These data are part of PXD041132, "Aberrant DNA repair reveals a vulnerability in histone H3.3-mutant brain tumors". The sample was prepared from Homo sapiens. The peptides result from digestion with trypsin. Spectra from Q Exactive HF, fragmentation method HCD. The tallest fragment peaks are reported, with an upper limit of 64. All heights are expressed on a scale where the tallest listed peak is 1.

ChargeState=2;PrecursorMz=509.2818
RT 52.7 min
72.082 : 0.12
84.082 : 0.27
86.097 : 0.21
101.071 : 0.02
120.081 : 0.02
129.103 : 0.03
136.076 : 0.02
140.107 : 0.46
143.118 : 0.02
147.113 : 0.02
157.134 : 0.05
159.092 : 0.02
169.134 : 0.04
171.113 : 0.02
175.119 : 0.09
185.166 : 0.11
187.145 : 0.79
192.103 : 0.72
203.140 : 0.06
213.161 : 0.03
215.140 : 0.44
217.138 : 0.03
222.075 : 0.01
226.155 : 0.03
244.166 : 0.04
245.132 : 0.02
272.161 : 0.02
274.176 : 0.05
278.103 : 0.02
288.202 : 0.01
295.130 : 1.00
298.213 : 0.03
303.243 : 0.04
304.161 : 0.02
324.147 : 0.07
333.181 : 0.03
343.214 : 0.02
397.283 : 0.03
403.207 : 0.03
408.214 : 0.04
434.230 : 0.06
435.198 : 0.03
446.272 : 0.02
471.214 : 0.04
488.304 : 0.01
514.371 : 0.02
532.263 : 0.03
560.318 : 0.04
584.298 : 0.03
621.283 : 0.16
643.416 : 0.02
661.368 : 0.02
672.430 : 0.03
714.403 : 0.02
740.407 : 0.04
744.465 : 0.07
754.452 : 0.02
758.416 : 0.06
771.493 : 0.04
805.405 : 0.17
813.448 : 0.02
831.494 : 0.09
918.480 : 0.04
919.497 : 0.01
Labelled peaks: V immonium = 72.08, L/I immonium = 86.10, W immonium = 159.09, y1 = 175.12, a2 = 185.17, b2 = 213.16, y2 = 304.16, b3 = 397.28, y5^2+ = 403.21, y3 = 435.20, y4 = 621.28, b5 = 714.40, y5 = 805.41, y6 = 918.48
Rank 1: VLK(prop)WMER
Match confidence: medium
Observed mass: 1016.549 Da